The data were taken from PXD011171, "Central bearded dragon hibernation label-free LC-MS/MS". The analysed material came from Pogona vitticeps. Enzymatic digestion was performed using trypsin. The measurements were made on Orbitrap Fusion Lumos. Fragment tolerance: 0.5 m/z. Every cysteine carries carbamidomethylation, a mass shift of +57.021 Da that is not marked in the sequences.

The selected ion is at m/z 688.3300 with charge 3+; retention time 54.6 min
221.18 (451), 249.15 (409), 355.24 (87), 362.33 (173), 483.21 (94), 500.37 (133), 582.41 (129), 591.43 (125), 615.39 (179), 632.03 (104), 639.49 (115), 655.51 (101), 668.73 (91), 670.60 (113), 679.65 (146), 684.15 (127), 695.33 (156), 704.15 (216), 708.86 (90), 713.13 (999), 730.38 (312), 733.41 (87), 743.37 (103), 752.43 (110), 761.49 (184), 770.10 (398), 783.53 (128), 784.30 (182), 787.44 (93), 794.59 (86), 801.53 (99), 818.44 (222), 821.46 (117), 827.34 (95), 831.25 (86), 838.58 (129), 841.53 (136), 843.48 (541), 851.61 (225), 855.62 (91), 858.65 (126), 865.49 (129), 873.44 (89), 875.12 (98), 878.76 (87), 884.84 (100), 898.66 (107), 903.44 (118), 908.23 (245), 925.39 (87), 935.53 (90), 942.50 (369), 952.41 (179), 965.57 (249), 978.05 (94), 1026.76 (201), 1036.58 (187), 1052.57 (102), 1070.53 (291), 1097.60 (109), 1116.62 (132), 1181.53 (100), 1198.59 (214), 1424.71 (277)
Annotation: 500.37 [y4]; 615.39 [y5 +D]; 730.38 [y6 +D]; 843.48 [y7 +L]; 942.50 [y8 +V]; 1070.53 [y9 +Q]; 1198.59 [y10 +Q]; 1424.71 [y12 +PE]; 713.13 [y12^2]; 770.10 [y13^2 +N]; 851.61 [y14^2 +Y]; 908.23 [y15^2 +L]; 249.15 [b2 +TF]; 362.33 [b3 +L]; 639.49 [b5 +YN]; 865.49 [b7 +PE]; 1052.57 [y9-H2O]; 655.51 [y11-H2O^2]; 221.18 [a2]
Suggested sequence: TFLYNPEQQVLDDSHTR [firm, 99%]
PTMs: none | Elemental formula: C90H135N25O31 | Theoretical neutral mass: 2061.9756 Da | Matched intensity: 50% | Taxon: Pogona vitticeps | Order not fixed by the main ion series: T1-F2, P6-E7, S14-R17